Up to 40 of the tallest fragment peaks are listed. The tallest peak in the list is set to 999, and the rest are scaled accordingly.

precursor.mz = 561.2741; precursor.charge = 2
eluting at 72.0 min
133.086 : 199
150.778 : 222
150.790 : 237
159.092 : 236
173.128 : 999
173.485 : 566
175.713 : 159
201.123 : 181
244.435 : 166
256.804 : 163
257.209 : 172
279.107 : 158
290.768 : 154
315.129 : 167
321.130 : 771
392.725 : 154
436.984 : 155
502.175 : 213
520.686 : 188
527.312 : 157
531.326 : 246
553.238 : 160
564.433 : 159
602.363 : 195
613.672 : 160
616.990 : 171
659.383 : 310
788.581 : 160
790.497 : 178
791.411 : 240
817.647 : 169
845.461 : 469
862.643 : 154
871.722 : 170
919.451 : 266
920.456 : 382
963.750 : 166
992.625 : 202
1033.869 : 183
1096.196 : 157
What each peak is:
845.461 y8
659.383 y7
531.326 y5
159.092 imm. W
502.175 b4-H2O
602.363 y6
Sequence: EM[+15.9949]WGASVLGR (fairly confident, 90%)
Molecular formula: C48H76N14O15S | Theoretical neutral mass: 1120.5335 Da | Precursor mass error: +0.1 ppm | Share of listed intensity explained: 17% | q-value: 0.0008 | Protein's organism: Chlamydomonas reinhardtii | Measured neutral mass: 1120.534 Da | Residues the ladder does not order: E1-M2, S6-R10

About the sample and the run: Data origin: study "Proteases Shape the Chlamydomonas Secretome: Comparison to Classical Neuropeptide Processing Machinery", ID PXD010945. Species of origin: Chlamydomonas reinhardtii. Sample details: material: soluble secretome of mating gametes; extract: SDS-PAGE gel slice, tryptic digest. Proteolytic enzyme: trypsin. Instrument for these spectra: Orbitrap Fusion.